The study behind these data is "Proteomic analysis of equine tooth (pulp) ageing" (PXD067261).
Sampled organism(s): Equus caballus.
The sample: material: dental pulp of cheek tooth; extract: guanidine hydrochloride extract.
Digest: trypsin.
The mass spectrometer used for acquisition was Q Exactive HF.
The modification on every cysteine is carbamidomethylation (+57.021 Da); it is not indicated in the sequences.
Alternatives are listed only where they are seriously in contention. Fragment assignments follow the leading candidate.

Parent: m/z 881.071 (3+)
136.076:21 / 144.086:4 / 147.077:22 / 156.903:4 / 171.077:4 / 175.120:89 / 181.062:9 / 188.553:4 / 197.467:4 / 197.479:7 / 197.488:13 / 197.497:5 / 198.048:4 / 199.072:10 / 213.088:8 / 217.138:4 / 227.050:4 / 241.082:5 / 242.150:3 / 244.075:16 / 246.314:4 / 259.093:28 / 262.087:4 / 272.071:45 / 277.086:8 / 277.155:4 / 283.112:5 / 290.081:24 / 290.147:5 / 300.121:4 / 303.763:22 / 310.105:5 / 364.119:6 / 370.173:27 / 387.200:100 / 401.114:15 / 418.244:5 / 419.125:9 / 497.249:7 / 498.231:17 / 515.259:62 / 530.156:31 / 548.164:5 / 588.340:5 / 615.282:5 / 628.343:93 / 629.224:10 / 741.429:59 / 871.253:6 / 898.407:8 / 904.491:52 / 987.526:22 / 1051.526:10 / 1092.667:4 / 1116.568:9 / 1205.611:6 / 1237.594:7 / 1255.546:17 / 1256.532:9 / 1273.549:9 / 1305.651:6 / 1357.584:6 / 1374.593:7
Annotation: 136.08 imm(Y); 175.12 y1; 213.09 int. PD; 241.08 int. EE-H2O; 242.15 int. IQ; 259.09 int. EE; 262.09 a2; 272.07 b2-H2O; 277.09 int. EM(ox); 277.16 int. YL; 290.08 b2; 290.15 y2; 364.12 int. SEM(ox); 370.17 y3-NH3; 387.20 y3; 401.11 b3-H2O; 419.13 b3; 497.25 y4-H2O; 498.23 y4-NH3; 515.26 y4; 530.16 b4-H2O; 548.16 b4; 628.34 y5; 629.22 b5-H2O; 741.43 y6; 898.41 b7-H2O; 904.49 y7; 987.53 y8-CH4SO; 1051.53 y8; 1116.57 y9-CH4SO; 1255.55 b11-H2O; 1256.53 b11-NH3; 1273.55 b11; 1357.58 b12-NH3; 1374.59 b12
Top hit: ECEEVIRNGGETSEM(ox)YLIQPDR
Confidence: very strong
Molecular formula: C108H173N31O42S2
Bond coverage: 13 of 21
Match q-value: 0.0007
Residues whose order the peaks leave open: E1-C2, V5-E11, S13-E14